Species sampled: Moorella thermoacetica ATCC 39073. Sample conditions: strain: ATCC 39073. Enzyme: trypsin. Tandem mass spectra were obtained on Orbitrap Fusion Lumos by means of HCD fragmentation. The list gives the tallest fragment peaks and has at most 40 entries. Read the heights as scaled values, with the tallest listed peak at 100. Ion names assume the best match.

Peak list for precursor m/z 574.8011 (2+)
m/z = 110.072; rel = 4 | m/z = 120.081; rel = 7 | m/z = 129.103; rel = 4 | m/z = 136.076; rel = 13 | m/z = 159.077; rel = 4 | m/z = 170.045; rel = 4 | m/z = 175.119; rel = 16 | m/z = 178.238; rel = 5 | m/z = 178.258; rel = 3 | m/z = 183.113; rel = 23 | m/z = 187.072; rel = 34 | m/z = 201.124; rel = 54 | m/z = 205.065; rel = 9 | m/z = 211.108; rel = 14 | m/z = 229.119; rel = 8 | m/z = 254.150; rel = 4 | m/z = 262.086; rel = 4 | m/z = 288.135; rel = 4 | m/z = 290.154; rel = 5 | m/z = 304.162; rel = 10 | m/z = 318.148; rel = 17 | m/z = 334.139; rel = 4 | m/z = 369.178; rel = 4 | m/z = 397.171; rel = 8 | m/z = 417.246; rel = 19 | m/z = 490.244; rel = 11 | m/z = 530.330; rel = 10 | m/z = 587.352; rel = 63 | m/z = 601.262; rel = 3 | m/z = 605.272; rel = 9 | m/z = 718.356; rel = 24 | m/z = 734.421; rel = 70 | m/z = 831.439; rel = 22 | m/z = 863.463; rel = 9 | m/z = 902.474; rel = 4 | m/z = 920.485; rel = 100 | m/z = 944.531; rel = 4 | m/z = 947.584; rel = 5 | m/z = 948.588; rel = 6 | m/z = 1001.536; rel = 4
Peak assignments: 175.119: y1, 304.162: y2, 417.246: y3, 530.330: y4, 587.352: y5, 734.421: y6, 863.463: y7, 920.485: y8, 229.119: b2, 902.474: y8-H2O, 1001.536: y9-H2O, 211.108: b2-H2O, 397.171: b4-H2O, 601.262: b6-H2O, 201.124: a2, 159.077: int. GE-CO, 187.072: int. GE, 334.139: int. GEF, 120.081: imm F
Top hit: EVGEFGLIER (prob. 99%)
Modifications: none | Elemental formula: C51H81N13O17 | Error: +0.3 ppm | Backbone bonds with an ion: 8 of 9 | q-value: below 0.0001 | Residues the ladder does not order: E1-V2